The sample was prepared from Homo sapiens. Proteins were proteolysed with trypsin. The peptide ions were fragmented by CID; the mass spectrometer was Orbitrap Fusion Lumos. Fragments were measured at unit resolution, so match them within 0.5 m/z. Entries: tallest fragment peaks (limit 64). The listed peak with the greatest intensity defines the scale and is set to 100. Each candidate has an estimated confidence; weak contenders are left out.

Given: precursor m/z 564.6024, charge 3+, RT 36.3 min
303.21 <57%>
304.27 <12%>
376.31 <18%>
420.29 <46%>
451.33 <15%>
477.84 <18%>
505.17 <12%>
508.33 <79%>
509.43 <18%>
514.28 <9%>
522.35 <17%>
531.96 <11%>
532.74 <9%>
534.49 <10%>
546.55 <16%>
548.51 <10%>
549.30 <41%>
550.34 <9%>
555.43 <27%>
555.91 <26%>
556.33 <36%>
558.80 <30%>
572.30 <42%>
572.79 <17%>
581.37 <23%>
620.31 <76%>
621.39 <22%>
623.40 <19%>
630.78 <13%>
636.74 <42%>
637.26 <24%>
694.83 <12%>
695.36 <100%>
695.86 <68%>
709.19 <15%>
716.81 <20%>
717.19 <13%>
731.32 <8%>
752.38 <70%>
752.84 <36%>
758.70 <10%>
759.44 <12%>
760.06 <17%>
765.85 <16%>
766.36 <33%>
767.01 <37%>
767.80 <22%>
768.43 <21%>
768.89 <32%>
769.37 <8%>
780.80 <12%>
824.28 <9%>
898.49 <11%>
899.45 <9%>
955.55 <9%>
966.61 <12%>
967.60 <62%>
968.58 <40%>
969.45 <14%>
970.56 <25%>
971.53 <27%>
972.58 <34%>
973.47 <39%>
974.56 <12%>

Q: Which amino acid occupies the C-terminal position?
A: R, that is, arginine.

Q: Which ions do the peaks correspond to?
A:
303.21  y3
420.29  b1
549.30  b2
550.34  b2 iso1
556.33  b6²⁺
558.80  prec-H2O³⁺
572.30  y9²⁺
581.37  y5
636.74  y10²⁺
695.36  b8²⁺
759.44  b10²⁺
824.28  y7

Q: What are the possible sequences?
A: [+304.2071]-DEYRQDYDAGR
Probability correct: 99%

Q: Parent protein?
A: Nuclear cap-binding protein subunit 2 (NCBP2, P52298), residues 136 to 146.

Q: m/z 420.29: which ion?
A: Peak at m/z 420.29, assigned b1: the first residue (D), charge 1+.